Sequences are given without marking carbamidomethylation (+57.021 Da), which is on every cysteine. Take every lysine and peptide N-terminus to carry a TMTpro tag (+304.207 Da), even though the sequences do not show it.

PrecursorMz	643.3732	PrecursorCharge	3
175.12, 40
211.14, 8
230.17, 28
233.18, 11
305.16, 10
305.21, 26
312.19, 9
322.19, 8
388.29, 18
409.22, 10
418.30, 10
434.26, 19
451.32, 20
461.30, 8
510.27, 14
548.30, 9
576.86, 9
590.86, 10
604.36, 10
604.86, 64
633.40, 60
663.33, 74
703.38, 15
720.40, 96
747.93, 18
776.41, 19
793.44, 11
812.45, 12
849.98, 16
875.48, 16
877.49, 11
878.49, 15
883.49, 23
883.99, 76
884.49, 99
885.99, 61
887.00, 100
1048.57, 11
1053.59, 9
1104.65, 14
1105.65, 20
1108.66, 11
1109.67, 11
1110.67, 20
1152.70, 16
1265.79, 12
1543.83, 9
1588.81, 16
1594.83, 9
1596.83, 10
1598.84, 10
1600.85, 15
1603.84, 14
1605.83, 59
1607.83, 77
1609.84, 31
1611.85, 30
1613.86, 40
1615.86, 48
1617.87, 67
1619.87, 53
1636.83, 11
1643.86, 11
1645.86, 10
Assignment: ENDIKPLTSFR
Assignment confidence: 99%
PTMs: only the fixed ones
Error: -2.4 ppm
Intensity explained: 31%
Bond coverage: 9 of 10
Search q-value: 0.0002
Protein's organism: Homo sapiens
Residues the ladder does not order: P6-L7
Peak annotations:
* 175.12 = y1+
* 305.16 = y2-NH3+
* 305.21 = whole tag
* 312.19 = int. PLT
* 322.19 = y2+
* 409.22 = y3+
* 434.26 = b1+
* 510.27 = y4+
* 548.30 = b2+
* 576.86 = y7++
* 604.86 = b5++
* 633.40 = y8++
* 663.33 = b3+
* 703.38 = y6-NH3+
* 720.40 = y6+
* 747.93 = y10++
* 776.41 = b4+
* 1152.70 = y7+
* 1265.79 = y8+

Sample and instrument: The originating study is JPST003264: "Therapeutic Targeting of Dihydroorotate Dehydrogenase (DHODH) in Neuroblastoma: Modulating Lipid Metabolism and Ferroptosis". The origin of the sample is Homo sapiens. The study tests whether the multi-kinase inhibitor Regorafenib acts through DHODH inhibition in neuroblastoma. Proteomes of SK-N-BE(2)C cells treated with Regorafenib or DMSO were compared with DHODH shRNA knockdown and LacZ control cells, three biological replicates each. All samples were multiplexed in one TMTpro 18-plex set and fractionated. Recorded for this sample: strain: SK-N-BE(2)C; material: cells; medium: DMEM with 10% fetal bovine serum; mixed conditions: Regorafenib vs DMSO vehicle, DHODH shRNA knockdown vs LacZ control; fraction: fraction 7. The proteins underwent trypsin digestion. Spectra were recorded on Orbitrap Fusion Lumos using HCD fragmentation.